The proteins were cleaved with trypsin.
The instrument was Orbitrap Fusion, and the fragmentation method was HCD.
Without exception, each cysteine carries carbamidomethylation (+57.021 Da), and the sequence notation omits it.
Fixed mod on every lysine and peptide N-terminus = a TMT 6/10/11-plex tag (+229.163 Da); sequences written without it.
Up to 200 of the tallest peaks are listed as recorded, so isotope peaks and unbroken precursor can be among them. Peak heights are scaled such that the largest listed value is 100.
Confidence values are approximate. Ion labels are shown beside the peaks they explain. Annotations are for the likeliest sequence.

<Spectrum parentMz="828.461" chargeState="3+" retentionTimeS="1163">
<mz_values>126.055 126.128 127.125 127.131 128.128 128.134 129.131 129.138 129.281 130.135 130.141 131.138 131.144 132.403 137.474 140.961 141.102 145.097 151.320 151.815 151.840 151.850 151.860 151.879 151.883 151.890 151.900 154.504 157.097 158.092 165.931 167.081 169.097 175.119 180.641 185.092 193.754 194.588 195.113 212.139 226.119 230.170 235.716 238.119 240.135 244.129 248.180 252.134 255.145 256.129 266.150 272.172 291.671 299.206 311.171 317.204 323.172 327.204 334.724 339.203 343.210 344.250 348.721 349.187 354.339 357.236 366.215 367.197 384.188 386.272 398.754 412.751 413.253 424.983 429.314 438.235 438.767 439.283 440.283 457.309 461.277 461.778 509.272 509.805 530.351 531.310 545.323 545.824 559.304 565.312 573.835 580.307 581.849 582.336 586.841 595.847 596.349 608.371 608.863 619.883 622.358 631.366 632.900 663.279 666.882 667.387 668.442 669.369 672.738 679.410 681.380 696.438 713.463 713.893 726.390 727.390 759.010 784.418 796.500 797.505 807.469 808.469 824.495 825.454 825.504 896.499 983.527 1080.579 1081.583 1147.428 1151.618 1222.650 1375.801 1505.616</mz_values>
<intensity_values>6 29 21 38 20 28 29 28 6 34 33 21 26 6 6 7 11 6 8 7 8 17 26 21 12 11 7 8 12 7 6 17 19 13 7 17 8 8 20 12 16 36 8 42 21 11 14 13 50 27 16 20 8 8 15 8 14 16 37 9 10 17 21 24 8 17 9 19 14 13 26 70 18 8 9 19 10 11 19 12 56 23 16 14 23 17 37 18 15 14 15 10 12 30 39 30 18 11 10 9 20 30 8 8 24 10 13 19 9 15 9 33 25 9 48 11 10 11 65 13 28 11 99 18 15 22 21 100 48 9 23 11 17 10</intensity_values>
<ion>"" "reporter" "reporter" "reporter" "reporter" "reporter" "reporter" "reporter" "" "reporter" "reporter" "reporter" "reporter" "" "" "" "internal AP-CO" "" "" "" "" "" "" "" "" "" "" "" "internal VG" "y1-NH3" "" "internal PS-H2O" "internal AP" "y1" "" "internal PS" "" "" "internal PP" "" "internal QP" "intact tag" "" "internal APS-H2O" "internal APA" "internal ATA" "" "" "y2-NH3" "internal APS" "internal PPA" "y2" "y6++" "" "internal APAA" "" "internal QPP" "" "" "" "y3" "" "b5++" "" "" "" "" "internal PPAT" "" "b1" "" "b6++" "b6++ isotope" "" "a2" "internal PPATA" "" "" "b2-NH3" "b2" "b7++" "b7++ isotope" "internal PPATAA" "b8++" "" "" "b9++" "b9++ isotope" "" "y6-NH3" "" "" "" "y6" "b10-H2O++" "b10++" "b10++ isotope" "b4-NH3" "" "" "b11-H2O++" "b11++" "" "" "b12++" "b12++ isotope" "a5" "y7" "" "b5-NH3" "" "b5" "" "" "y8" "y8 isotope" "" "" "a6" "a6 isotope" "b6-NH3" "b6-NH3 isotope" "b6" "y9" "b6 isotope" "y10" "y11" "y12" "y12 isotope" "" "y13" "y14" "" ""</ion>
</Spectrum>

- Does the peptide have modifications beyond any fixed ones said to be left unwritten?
  Modifications to report: none.

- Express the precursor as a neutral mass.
  2482.361 Da. Working: subtract the proton mass 1.00728 from the m/z, then multiply by 3.

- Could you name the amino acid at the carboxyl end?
  Arginine, R.

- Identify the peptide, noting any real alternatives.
  RAPAAQPPATAAAPSAVGSPAAAPR (99%)

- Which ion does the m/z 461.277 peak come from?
  The ion observed at m/z 461.277 is b7++. It represents the first 7 residues (RAPAAQP), charge 2+.

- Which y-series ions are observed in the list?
  y1, y2, y3, y6, y7, y8, y9, y10, y11, y12, y13 and y14.

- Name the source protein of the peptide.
  RCG21454 (Zbed5, A6J0P3), residues 28 to 52 (shared; other genes: 2).